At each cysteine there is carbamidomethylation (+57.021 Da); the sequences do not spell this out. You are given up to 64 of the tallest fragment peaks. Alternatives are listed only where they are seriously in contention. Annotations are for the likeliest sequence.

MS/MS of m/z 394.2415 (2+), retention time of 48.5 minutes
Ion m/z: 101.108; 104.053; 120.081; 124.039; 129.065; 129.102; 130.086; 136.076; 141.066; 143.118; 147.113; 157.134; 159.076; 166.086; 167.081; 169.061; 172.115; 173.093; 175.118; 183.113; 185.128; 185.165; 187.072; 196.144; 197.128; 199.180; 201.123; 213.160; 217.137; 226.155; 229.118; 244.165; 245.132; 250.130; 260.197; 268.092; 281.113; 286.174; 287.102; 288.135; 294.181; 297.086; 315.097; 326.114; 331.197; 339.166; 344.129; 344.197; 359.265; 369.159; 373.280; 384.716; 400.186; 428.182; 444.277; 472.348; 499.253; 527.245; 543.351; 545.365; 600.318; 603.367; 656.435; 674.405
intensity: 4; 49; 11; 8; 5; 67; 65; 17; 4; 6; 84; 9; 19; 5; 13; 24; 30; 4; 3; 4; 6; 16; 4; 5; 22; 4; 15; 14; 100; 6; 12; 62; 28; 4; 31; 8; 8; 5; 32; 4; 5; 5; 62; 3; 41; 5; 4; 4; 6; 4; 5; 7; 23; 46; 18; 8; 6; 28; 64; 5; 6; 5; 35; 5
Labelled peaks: 101.108 -> immonium K; 104.053 -> immonium M; 129.102 -> y1-H2O; 130.086 -> y1-NH3; 147.113 -> y1; 183.113 -> int IS-H2O; 185.165 -> int LV-CO; 201.123 -> int IS; 213.160 -> int LV; 217.137 -> a2; 226.155 -> y2-H2O; 244.165 -> y2; 245.132 -> b2; 331.197 -> y3; 344.197 -> b3; 444.277 -> y4; 543.351 -> y5; 656.435 -> y6
First choice: MLVISPK - 99%
Modifications: none
Formula: C36H66N8O9S
Theoretical neutral mass: 786.4673 Da
Backbone bonds with an ion: 6 of 6
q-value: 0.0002
Measured neutral mass: 786.468 Da

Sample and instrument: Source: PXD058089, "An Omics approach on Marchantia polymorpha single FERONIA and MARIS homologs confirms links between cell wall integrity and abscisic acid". Sample: Marchantia polymorpha. Experimental condition: run type: fraction series; material: thallus with rhizoids; pooled conditions: Tak-1, Tak-2, Mpfer-1, Mpmri-1; extract: strong cation exchange fractionation; fraction: SCX fraction 6. The proteins were cleaved with trypsin. Recorded with HCD fragmentation (instrument: Q Exactive Plus).